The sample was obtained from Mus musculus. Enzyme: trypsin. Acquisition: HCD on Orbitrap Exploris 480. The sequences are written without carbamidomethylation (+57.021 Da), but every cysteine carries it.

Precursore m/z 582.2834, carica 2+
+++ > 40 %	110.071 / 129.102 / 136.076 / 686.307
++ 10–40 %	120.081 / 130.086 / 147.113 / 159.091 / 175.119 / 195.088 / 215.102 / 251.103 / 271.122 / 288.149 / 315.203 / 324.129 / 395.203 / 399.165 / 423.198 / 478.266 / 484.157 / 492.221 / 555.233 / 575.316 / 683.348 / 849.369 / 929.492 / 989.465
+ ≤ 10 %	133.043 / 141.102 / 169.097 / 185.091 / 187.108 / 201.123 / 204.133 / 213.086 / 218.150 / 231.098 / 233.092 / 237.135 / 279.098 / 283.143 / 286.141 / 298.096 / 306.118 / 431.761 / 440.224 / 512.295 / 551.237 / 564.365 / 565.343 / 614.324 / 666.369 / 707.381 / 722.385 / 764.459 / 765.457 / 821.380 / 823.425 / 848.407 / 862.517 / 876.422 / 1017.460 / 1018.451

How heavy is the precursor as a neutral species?
1162.552 Da. Working: subtract the proton mass 1.00728 from the m/z, then multiply by 2.

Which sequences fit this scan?
MRPWDYPAK - 99%

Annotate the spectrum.
imm(Y) = 136.076, b5 = 686.307, y1-H2O = 129.102, y1 = 147.113, b6 = 849.369, y1-NH3 = 130.086, y3 = 315.203, b2-NH3 = 271.122, a8 = 989.465, int(PWD) = 399.165, b2 = 288.149, imm(W) = 159.091, y4 = 478.266, int(DY-CO) = 251.103, int(PA-CO) = 141.102, a6 = 821.380, int(PA) = 169.097, y2-NH3 = 201.123, int(DY) = 279.098, y2 = 218.150, b8 = 1017.460, b4²⁺ = 286.141, y7 = 876.422

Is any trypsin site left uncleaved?
Zero.